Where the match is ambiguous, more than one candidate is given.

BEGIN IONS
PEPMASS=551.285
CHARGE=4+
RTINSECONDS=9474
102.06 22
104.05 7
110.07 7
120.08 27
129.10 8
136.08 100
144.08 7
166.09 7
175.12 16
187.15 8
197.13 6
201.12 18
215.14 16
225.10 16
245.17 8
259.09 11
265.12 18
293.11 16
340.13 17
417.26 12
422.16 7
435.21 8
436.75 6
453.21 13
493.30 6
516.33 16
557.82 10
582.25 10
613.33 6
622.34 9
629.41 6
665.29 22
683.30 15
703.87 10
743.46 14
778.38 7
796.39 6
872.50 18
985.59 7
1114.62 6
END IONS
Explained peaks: 175.12 (y1 +R), 417.26 (y3 +NK), 516.33 (y4 +V), 629.41 (y5 +L), 743.46 (y6 +N), 872.50 (y7 +E), 436.75 (y7++), 985.59 (y8 +I), 493.30 (y8++), 1114.62 (y9 +E), 557.82 (y9++), 622.34 (y10++ +E), 703.87 (y11++ +Y), 225.10 (b2 +SH), 340.13 (b3 +D), 453.21 (b4 +L), 582.25 (b5 +E), 683.30 (b6 +T), 796.39 (b7 +L), 613.33 (y10-H2O++), 435.21 (b4-H2O), 665.29 (b6-H2O), 778.38 (b7-H2O), 187.15 (int(TL-CO)), 197.13 (int(TL-H2O)), 215.14 (int(TL)), 259.09 (int(EE)), 265.12 (int(YE-CO)), 293.11 (int(YE)), 422.16 (int(YEE)), 102.06 (immonium E), 110.07 (immonium H), 136.08 (immonium Y)
Best match: SHDLETLYEEIENLVNKR - 0.99
Formula: C95H152N26O34
Theoretical neutral mass: 2201.0964 Da
Intensity explained: 85%
Backbone bonds with an ion: 15 of 17
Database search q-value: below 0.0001
Protein's organism: Candida albicans
Stretches of unproven order: S1-H2, N16-K17

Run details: The sample under study is from Candida albicans. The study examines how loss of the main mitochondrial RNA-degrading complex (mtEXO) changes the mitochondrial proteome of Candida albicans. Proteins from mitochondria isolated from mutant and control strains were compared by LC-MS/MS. Recorded for this sample: material: isolated mitochondria; extract: FASP trypsin digest. Peptides were generated by digestion with trypsin. These are HCD spectra acquired on LTQ Orbitrap Elite.